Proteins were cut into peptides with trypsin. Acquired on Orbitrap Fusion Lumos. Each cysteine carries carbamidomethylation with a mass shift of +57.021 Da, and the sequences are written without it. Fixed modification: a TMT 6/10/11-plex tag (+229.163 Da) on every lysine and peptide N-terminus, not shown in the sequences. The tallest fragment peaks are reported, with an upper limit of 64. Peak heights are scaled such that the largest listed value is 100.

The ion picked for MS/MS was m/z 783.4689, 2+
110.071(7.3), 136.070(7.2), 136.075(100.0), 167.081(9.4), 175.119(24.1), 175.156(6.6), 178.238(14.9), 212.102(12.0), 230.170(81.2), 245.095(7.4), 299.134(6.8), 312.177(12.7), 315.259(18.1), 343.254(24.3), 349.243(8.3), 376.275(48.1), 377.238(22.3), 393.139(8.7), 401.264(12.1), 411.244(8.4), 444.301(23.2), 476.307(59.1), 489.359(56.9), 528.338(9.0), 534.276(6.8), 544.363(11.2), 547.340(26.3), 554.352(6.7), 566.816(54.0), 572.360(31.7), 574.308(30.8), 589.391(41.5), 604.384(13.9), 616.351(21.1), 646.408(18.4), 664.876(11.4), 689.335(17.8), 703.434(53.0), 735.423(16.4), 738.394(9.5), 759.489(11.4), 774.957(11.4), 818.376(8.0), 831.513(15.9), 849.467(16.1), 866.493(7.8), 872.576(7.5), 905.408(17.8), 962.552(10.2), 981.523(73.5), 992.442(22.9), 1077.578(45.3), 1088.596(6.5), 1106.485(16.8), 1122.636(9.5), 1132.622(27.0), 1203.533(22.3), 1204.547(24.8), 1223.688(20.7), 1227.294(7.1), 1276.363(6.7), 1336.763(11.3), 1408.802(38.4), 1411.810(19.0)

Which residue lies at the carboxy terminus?
Residue: lysine (K).

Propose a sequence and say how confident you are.
LTQYNIDIK, probability 99%

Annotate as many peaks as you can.
376.275 [y1] | 489.359 [y2] | 604.384 [y3] | 831.513 [y5] | 1122.636 [y7] | 1223.688 [y8] | 343.254 [b1] | 444.301 [b2] | 572.360 [b3] | 735.423 [b4] | 849.467 [b5] | 962.552 [b6] | 1077.578 [b7] | 554.352 [b3-H2O] | 315.259 [a1] | 544.363 [a3] | 774.957 [p-NH3^2+] | 136.075 [imm Y] | 230.170 [tag ion]
Likely also present: FVINYDYPNSSEDYVHR/3 at m/z 783.04, with 175.119 [y1] | 312.177 [y2] | 411.244 [y3] | 476.307 [b2] | 574.308 [y4] | 589.391 [b3] | 689.335 [y5] | 703.434 [b4] | 818.376 [y6] | 866.493 [b5] | 905.408 [y7] | 981.523 [b6] | 992.442 [y8] | 1106.485 [y9] | 1203.533 [y10]